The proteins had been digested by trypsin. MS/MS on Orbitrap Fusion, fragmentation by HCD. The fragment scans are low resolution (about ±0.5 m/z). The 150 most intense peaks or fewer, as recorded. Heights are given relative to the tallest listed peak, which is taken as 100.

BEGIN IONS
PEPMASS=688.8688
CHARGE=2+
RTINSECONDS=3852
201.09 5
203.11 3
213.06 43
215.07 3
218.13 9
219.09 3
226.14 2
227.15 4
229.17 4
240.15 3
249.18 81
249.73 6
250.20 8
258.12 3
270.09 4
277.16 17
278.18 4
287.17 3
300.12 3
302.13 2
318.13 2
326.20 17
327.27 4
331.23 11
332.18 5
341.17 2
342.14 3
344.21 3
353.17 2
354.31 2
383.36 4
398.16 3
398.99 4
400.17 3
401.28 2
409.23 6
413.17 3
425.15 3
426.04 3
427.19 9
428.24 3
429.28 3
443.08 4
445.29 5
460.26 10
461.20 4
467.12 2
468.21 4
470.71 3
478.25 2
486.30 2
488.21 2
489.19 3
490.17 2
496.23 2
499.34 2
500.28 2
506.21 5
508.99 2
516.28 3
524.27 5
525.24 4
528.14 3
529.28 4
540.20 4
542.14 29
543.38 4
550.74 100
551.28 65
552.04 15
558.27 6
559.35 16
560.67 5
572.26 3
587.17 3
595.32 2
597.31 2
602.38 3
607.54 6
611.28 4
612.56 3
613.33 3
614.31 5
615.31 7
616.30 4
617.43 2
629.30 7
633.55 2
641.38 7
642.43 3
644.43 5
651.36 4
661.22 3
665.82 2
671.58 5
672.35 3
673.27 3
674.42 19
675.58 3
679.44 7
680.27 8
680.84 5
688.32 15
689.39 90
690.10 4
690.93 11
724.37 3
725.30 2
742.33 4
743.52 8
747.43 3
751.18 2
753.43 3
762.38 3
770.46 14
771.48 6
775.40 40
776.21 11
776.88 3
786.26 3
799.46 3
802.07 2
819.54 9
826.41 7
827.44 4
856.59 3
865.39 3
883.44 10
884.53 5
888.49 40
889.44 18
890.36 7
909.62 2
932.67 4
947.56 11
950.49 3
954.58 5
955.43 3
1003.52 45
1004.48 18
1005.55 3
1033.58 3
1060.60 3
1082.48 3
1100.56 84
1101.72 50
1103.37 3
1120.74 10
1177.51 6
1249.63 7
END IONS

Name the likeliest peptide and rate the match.
#1 YLPDLTDVELAK | 0.99

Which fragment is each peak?
201.09 y2-NH3 | 218.13 y2 | 249.18 a2 | 277.16 b2 | 331.23 y3 | 460.26 y4 | 489.19 b4 | 550.74 y10²⁺ | 559.35 y5 | 602.38 b5 | 674.42 y6 | 675.58 y6 M+1 | 775.40 y7 | 776.21 y7 M+1 | 888.49 y8 | 889.44 y8 M+1 | 1003.52 y9 | 1004.48 y9 M+1 | 1100.56 y10 | 1101.72 y10 M+1

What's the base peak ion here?
The ion y10²⁺ gives the peak at m/z 550.74; it corresponds to the last 10 residues (PDLTDVELAK), charge 2+.

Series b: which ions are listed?
b2, b4 and b5.

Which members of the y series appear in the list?
y2, y3, y4, y5, y6, y7, y8, y9 and y10.